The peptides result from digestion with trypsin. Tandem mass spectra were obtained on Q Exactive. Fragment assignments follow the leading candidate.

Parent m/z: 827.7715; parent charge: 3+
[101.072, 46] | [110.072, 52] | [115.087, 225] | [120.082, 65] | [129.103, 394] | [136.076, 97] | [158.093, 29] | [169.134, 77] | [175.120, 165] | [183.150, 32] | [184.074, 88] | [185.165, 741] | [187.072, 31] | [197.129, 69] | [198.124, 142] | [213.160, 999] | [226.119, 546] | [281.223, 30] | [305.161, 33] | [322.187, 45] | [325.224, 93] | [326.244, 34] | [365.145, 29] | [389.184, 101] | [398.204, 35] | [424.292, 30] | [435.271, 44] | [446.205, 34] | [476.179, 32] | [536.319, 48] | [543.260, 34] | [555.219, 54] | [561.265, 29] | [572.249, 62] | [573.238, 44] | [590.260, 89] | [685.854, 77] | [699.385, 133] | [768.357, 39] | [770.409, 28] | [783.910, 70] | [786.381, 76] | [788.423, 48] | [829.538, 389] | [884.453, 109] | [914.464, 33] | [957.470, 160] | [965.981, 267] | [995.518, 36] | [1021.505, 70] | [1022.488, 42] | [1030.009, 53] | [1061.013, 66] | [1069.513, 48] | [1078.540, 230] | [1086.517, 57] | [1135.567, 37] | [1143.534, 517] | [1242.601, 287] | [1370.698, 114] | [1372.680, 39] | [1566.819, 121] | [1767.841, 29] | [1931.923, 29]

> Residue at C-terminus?
Residue: arginine (R).

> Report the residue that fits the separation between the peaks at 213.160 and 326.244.
Delta = 113.084; match: leucine or isoleucine (L/I) (residue mass 113.084).

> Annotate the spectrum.
immonium Q (101.072), immonium F (120.082), immonium Y (136.076), y1-NH3 (158.093), internal PV-CO (169.134), y1 (175.120), a2 (185.165), internal GE (187.072), internal PV (197.129), internal PQ-CO (198.124), b2 (213.160), internal PQ (226.119), y2-NH3 (305.161), y2 (322.187), internal PVK (325.224), b3 (326.244), internal YGGS (365.145), internal PQY (389.184), internal PVKV (424.292), y3 (435.271), internal PQYG (446.205), y4 (536.319), internal PQYGGS (590.260), y11 2+ (685.854), y5 (699.385), y13 2+ (783.910), y16 2+ (884.453), y7 (957.470), y17 2+ (965.981), b10-NH3 (995.518), y18-NH3 2+ (1021.505), y18 2+ (1030.009), y19 2+ (1078.540), y8 (1086.517), y9 (1143.534), y10 (1242.601), y11 (1370.698), y13 (1566.819)

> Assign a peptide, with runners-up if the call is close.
{"VLIPQYGGSPVKVGEEEYTLFR": "very high, 99%"}

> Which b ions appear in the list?
b2 and b3.

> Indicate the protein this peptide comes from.
Chaperonin (NCU04334, Q7RX42), residues 73 to 94.

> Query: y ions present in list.
y1, y2, y3, y4, y5, y7, y8, y9, y10, y11, y13, y16, y17, y18 and y19.

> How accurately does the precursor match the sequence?
Compared with the calculated m/z (827.7723), the error amounts to -1.0 ppm.